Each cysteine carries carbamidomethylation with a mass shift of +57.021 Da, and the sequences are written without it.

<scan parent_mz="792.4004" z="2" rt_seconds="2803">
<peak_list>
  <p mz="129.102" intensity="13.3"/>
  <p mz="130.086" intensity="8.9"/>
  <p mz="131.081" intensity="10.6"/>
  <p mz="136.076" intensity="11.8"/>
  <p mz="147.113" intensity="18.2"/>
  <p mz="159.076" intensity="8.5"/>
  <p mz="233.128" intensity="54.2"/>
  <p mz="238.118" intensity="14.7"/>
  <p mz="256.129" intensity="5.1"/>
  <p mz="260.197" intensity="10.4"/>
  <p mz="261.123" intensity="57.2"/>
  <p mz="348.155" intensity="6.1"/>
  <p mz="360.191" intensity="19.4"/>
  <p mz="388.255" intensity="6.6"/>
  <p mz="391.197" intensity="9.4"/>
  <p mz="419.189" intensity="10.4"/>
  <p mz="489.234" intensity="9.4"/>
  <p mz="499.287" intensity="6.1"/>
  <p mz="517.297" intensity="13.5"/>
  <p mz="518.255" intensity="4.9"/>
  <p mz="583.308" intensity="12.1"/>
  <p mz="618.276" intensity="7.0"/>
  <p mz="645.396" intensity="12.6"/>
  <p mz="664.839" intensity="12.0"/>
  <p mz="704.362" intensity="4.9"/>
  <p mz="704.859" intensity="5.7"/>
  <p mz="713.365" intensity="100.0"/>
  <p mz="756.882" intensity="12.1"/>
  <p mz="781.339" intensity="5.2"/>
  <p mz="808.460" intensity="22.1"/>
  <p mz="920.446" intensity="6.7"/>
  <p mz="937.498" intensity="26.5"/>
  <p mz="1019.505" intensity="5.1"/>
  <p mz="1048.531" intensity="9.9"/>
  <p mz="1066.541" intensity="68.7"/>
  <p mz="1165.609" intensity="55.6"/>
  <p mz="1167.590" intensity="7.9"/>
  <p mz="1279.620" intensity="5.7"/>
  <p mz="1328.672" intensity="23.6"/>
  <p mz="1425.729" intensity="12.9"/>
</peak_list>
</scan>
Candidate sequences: {"ASPYVEEYKEQLK": "near certain"}
Formula: C72H110N16O24; Precursor error: -1.0 ppm; Explained intensity: 96%; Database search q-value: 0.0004; Taxon: Dicentrarchus labrax; Measured neutral mass: 1582.786 Da; Cleavage: one end was not made by the enzyme
Labelled peaks: y11^2 (713.365) | y8 (1066.541) | internal PY (261.123) | y9 (1165.609) | internal PY-CO (233.128) | y7 (937.498) | y10 (1328.672) | y6 (808.460) | internal PYV (360.191) | y1 (147.113) | b3-H2O (238.118) | y4 (517.297) | y1-H2O (129.102) | y11 (1425.729) | y5 (645.396) | y9^2 (583.308) | y12^2 (756.882) | y10^2 (664.839) | immonium Y (136.076) | a2 (131.081) | y2 (260.197) | b4 (419.189) | y8-H2O (1048.531) | a4 (391.197) | internal PYVE (489.234) | y1-NH3 (130.086) | b2 (159.076) | internal PYVEE (618.276) | y3 (388.255) | y4-H2O (499.287) | internal SPY (348.155) | y11-NH3^2 (704.859) | internal PYVEEY (781.339) | b3 (256.129) | b5 (518.255) | y11-H2O^2 (704.362)

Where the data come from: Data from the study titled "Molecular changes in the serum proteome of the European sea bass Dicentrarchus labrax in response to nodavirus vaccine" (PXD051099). Sample from Dicentrarchus labrax. Enzyme: trypsin. The spectra were recorded on Orbitrap Exploris 480.